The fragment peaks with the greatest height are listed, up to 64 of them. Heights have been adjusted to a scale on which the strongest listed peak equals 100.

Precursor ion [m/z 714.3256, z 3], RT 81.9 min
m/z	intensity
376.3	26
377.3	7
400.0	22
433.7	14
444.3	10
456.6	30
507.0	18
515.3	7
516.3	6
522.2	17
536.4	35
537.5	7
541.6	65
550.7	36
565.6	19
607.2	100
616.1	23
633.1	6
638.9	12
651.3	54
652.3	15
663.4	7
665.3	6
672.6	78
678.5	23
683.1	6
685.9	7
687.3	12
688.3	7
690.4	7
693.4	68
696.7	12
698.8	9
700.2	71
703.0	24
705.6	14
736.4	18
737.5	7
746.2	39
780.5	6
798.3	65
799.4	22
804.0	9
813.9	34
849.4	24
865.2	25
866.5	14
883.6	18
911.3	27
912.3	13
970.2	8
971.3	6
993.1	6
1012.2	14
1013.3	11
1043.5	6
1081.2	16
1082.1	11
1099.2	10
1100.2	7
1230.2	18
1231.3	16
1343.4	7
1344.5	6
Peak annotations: 376.3 -> y1 +K[TMT6plex] | 536.4 -> y2 +C[Carbamidomethyl] | 651.3 -> y3 +D | 798.3 -> y4 +M[Oxidation] | 400.0 -> y4++ | 911.3 -> y5 +I | 565.6 -> y7++ +SM | 638.9 -> y8++ +F | 665.3 -> b4 | 736.4 -> b5 +A | 865.2 -> b6 +E | 507.0 -> b7++ +F | 550.7 -> b8++ +S | 616.1 -> b9++ +M | 1343.4 -> b10 +I | 672.6 -> b10++ | 746.2 -> b11++ +M[Oxidation] | 663.4 -> b10-H2O++ | 537.5 -> y2 isotope | 652.3 -> y3 isotope | 737.5 -> b5 isotope | 799.4 -> y4 isotope | 912.3 -> y5 isotope | 1344.5 -> b10 isotope
Peptide: [TMT6plex]-M[Oxidation]AC[Carbamidomethyl]GAEFSMIM[Oxidation]DC[Carbamidomethyl]K[TMT6plex] 0.99
Mods: a TMT 6/10/11-plex tag on the N-terminus, oxidation on M1, carbamidomethylation on C3, oxidation on M11, carbamidomethylation on C13 and a TMT 6/10/11-plex tag on K14 | Formula: C82[13C]8H147N19[15N]2O28S5 | Monoisotopic mass: 2139.9537 Da | Mass error: +0.6 ppm | Share of listed intensity explained: 44% | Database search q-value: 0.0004 | From protein: Protein RCC2 (RCC2, Q9P258) | Protein positions: 259-272 | Taxon: Homo sapiens | Measured neutral mass: 2139.955 Da | Stretches of unproven order: M1-G4

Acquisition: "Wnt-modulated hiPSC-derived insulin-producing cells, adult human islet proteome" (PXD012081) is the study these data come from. The sample comes from Homo sapiens. Sample details: run type: fraction series; material: hiPSC-derived pancreatic endocrine cells and adult pancreatic islets (mixed in TMT pool); extract: basic pH reversed-phase peptide fraction. Digestion enzyme: trypsin. Fragmentation was carried out by CID, with Orbitrap Fusion as the instrument. Fragments were measured at unit resolution, so match them within 0.5 m/z.